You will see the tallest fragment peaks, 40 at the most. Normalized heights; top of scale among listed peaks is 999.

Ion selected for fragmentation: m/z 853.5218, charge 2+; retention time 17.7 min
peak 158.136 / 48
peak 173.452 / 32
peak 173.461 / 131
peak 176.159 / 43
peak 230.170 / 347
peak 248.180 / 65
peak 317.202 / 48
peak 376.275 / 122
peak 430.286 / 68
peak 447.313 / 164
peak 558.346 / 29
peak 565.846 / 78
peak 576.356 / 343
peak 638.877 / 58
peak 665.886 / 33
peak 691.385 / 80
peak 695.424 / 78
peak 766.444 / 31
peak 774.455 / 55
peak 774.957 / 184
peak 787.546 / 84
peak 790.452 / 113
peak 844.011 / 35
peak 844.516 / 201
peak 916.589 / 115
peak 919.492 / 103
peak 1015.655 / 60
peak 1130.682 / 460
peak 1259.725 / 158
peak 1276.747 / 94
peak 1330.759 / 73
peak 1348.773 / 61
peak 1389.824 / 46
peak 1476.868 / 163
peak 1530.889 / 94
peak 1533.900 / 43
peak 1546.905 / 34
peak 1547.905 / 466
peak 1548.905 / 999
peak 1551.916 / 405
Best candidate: [TMT6plex]-SIK[TMT6plex]EVDEAK[TMT6plex]
Probability: 99%
Modifications: a TMT 6/10/11-plex tag on the N-terminus, a TMT 6/10/11-plex tag on K3 and a TMT 6/10/11-plex tag on K9; Formula: C67[13C]12H135N14[15N]3O23; Monoisotopic mass: 1705.0230 Da; Precursor error: +3.5 ppm; Matched intensity: 51%; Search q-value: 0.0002; Organism: Homo sapiens; Order not shown by the fragments: none
Annotation:
* 230.17 = intact tag
* 317.20 = b1
* 376.28 = y1
* 430.29 = b2
* 447.31 = y2
* 558.35 = y3-H2O
* 565.85 = b6²⁺
* 576.36 = y3
* 638.88 = y7²⁺
* 665.89 = b8²⁺
* 691.39 = y4
* 695.42 = y8²⁺
* 787.55 = b3
* 790.45 = y5
* 844.52 = p-H2O²⁺
* 916.59 = b4
* 919.49 = y6
* 1015.66 = b5
* 1130.68 = b6
* 1259.73 = b7
* 1276.75 = y7
* 1330.76 = b8
* 1389.82 = y8

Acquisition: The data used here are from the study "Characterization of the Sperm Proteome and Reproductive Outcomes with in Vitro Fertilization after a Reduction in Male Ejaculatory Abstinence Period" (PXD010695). The biological source of the sample is Homo sapiens. Experimental condition: material: sperm from semen; clinical group: normal. Enzymatic digestion was performed using trypsin. Acquired on Orbitrap Fusion with HCD.